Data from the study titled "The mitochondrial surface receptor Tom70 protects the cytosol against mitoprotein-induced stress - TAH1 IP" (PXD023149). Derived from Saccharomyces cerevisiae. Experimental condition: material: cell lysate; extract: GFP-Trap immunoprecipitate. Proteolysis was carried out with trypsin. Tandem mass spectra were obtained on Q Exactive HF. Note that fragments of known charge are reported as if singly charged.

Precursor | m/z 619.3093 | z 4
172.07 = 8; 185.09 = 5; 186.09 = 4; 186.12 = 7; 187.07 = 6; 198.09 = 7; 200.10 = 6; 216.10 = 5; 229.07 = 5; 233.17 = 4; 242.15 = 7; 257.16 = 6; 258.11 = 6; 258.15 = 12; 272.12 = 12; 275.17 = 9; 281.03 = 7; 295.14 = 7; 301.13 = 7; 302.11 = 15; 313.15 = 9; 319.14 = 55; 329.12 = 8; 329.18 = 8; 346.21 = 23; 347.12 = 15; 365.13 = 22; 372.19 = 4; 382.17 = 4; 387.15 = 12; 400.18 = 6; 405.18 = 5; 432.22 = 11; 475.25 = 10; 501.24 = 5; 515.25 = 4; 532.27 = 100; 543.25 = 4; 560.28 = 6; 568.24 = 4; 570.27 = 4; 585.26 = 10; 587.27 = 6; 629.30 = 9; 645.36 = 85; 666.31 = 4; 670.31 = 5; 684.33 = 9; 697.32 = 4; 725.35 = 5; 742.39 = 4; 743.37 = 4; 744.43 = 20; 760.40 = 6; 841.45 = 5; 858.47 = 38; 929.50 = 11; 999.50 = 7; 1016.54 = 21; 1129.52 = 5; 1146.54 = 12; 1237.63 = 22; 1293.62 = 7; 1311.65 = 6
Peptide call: NGFIQSLK[Formyl]DDPSQSANVLGEAQK
Match probability: 90%
Modified residues: formylation on K8
Formula: C105H168N30O39
Calculated monoisotopic mass: 2473.2085 Da
Intensity explained: 78%
Bond coverage: 14 of 22
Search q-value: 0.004
Protein match: Immunoglobulin G-binding protein A (spa, P38507)
Location: 62-84
Organism: Staphylococcus aureus
Residues the ladder does not order: N1-G2, Q5-L7, K8-D10, P11-Q13, Q22-K23
Interpreted peaks: 172.07 (b2) | 185.09 (internal-PS) | 186.09 (internal-AN) | 187.07 (internal-GE) | 198.09 (internal-QS-H2O) | 200.10 (internal-AQ) | 216.10 (internal-QS) | 242.15 (internal-IQ) | 257.16 (y2-H2O) | 258.11 (internal-GEA) | 258.15 (y2-NH3) | 275.17 (y2) | 295.14 (internal-PSQ-H2O) | 301.13 (b3-H2O) | 302.11 (b3-NH3) | 313.15 (internal-PSQ) | 319.14 (b3) | 329.18 (y3-NH3) | 346.21 (y3) | 372.19 (internal-SANV) | 387.15 (internal-K[Formyl]DD) | 400.18 (internal-PSQS) | 432.22 (b4) | 475.25 (y4) | 515.25 (y5-NH3) | 532.27 (y5) | 543.25 (b5-NH3) | 585.26 (internal-PSQSAN) | 629.30 (b6-H2O) | 645.36 (y6) | 742.39 (b7-H2O) | 743.37 (b7-NH3) | 744.43 (y7) | 760.40 (b7) | 841.45 (y8-NH3) | 858.47 (y8) | 929.50 (y9) | 999.50 (y10-NH3) | 1016.54 (y10) | 1129.52 (b10-NH3) | 1146.54 (b10) | 1311.65 (y13-NH3)